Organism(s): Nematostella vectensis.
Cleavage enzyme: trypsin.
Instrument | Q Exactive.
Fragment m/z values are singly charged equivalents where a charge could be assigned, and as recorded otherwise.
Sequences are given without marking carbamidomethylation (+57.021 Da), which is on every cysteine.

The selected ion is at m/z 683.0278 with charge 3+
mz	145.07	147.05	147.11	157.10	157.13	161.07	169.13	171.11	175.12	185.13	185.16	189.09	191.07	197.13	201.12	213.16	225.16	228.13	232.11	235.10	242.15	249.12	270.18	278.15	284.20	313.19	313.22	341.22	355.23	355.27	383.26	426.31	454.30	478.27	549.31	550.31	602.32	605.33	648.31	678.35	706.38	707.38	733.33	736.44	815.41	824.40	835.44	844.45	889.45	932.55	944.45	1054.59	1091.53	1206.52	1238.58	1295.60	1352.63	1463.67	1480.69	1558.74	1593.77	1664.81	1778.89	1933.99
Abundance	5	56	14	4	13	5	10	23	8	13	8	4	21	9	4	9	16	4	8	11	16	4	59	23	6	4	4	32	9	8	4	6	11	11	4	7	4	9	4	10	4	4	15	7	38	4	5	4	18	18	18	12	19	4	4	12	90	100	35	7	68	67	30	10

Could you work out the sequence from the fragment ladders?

Precursor: m/z 683.0278; charge: 3+; neutral mass: 2046.062 Da.

The y series goes from the C-terminus, and its starting value is water plus a proton (19.018):
y1 147.11: +128.09 = K
y2 278.15: +131.04 = M
y4 478.27: +200.12 = a gap that could be L/I + S, or T + V
y5 549.31: +71.04 = A
y6 678.35: +129.04 = E
y7 815.41: +137.06 = H
y8 944.45: +129.04 = E
y9 1091.53: +147.08 = F
y10 1238.58: +147.05 = F
y11 1295.60: +57.02 = G
y12 1352.63: +57.03 = G
y13 1480.69: +128.06 = Q
y14 1593.77: +113.08 = L/I
y15 1664.81: +71.04 = A
y ion 1933.99: +269.18 = a gap that could be L/I + R
Between the last y ion and the whole peptide (MH+): 113.08 = L/I

The b ladder begins at 1.007 (a proton) and is read from the N-terminus:
b2 171.11: +170.10 = a gap that could be A + V, or G + L/I
b3 270.18: +99.07 = V
b4 383.26: +113.08 = L/I
b5 454.30: +71.04 = A

The complement of y 1933.99 lies 57.02 from b 171.11: G

Reading, N- to C-terminus: LGVLALQGGFFEHEA{200.12}MK (unresolved stretches are given as masses). L = Leu or Ile.

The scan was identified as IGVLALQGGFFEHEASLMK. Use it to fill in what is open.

200.12 = SL (calculated 200.116)
The whole peptide comes to 2046.061 Da, against 2046.062 measured.

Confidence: 99%
Peaks accounted for: 147.11 [y1]; 157.10 [internal-GV]; 157.13 [internal-LA-CO]; 171.11 [b2]; 185.13 [internal-LA]; 185.16 [internal-VL-CO]; 201.12 [internal-SL]; 213.16 [internal-VL]; 242.15 [internal-LQ]; 270.18 [b3]; 278.15 [y2]; 284.20 [internal-VLA]; 313.19 [internal-ALQ]; 341.22 [internal-GVLA]; 355.27 [a4]; 383.26 [b4]; 426.31 [a5]; 454.30 [b5]; 478.27 [y4]; 549.31 [y5]; 648.31 [y11²⁺]; 678.35 [y6]; 815.41 [y7]; 824.40 [y15-NH3²⁺]; 889.45 [y16²⁺]; 944.45 [y8]; 1091.53 [y9]; 1238.58 [y10]; 1295.60 [y11]; 1352.63 [y12]; 1463.67 [y13-NH3]; 1480.69 [y13]; 1593.77 [y14]; 1664.81 [y15]; 1933.99 [y18]